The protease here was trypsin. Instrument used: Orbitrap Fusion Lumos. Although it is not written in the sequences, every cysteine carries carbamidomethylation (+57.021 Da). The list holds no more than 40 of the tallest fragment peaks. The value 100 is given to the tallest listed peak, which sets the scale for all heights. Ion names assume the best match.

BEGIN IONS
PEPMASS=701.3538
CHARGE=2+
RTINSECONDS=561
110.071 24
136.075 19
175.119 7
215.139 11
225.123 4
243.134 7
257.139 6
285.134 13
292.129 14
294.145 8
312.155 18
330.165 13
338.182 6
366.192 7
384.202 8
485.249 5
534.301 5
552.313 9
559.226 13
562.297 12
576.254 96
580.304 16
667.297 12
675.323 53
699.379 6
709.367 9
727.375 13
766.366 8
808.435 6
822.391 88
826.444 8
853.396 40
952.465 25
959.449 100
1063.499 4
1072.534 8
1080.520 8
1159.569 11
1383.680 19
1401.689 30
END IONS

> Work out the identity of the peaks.
y1 +R 175.119, y5 576.254, y6 +V 675.323, y7 +F 822.391, y8 +H 959.449, y9 +I 1072.534, y10 +S 1159.569, b2 +EL 243.134, b3 +S 330.165, b5 +IH 580.304, b6 +F 727.375, b7 +V 826.444, y5-17 559.226, b2-18 225.123, b3-18 312.155, b5-18 562.297, b6-18 709.367, b7-18 808.435, a2 215.139, a5 552.313, a6 699.379, p 1401.689, internal HF-28 257.139, internal HF 285.134, internal SIH 338.182, internal HFV 384.202, internal SIHF 485.249, imm H 110.071

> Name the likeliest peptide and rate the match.
ELSIHFVPGSCR, probability 99%

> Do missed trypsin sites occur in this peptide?
Zero.